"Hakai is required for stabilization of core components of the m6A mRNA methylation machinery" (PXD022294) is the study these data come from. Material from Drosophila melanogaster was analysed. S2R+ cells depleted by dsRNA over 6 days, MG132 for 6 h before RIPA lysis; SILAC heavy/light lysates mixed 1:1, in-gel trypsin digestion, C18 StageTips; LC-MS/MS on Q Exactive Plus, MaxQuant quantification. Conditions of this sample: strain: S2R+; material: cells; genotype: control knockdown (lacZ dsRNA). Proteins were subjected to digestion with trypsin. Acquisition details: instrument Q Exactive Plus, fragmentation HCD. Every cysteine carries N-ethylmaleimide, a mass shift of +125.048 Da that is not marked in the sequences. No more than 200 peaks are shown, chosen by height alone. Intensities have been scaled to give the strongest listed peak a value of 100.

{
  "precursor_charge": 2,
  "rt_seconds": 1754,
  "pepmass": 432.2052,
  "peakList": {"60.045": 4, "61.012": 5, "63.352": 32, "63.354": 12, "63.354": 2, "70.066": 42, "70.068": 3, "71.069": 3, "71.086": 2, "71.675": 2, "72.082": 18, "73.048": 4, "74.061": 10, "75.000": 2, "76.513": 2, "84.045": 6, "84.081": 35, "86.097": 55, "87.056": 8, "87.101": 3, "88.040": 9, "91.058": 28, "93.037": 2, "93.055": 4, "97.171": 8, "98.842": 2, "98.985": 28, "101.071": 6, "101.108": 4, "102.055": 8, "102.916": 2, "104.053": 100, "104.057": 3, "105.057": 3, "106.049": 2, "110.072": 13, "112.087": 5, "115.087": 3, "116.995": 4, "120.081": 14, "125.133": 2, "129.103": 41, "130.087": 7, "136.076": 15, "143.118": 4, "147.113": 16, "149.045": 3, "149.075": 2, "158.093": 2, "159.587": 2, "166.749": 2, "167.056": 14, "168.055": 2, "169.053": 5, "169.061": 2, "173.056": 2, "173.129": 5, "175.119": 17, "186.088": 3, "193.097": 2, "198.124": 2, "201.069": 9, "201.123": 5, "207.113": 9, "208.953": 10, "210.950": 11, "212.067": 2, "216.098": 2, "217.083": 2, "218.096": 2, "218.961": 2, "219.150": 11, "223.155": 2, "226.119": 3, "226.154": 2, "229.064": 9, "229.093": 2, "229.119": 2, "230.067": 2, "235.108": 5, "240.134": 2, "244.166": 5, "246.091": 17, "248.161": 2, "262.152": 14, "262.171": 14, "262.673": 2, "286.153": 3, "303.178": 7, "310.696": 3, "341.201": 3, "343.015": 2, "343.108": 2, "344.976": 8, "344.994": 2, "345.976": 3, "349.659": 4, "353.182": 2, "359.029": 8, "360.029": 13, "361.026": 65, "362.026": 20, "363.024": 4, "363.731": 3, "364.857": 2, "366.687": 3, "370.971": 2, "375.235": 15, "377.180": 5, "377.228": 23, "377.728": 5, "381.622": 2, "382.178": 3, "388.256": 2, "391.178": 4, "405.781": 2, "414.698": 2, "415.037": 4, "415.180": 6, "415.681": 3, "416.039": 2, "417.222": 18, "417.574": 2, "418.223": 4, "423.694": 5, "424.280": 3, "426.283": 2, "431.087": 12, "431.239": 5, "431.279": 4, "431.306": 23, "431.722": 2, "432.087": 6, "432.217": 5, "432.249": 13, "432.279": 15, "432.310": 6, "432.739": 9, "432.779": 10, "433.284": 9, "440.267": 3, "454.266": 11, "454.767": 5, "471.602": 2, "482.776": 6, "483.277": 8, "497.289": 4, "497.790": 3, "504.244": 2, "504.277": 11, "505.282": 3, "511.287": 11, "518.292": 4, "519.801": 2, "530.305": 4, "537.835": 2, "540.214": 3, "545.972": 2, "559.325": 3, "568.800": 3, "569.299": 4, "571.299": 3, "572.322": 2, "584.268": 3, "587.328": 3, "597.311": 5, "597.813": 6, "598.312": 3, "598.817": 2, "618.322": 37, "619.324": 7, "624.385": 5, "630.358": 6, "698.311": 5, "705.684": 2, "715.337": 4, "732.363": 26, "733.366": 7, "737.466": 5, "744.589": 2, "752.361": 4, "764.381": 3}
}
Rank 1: MNNELSR
Posterior probability: 99%
Other contenders: none close
Modified residues: none; Formula: C33H58N12O13S; Monoisotopic mass: 862.3967 Da; Precursor error: -1.0 ppm; Bond coverage: 6 of 6; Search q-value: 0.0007
Assignments:
60.045 S immonium
84.045 E-18 immonium
86.097 L/I immonium
87.056 N immonium
87.101 L/I immonium M+1
102.055 E immonium
104.053 M immonium
105.057 M immonium M+1
112.087 R-17 immonium
158.093 y1-17
175.119 y1
218.096 a2
229.064 b2-17
230.067 b2-17 M+1
246.091 b2
262.152 y2
343.108 b3-17
366.687 y6^2
375.235 y3
423.694 parent-17^2
504.277 y4
505.282 y4 M+1
618.322 y5
619.324 y5 M+1
715.337 y6-17
732.363 y6
733.366 y6 M+1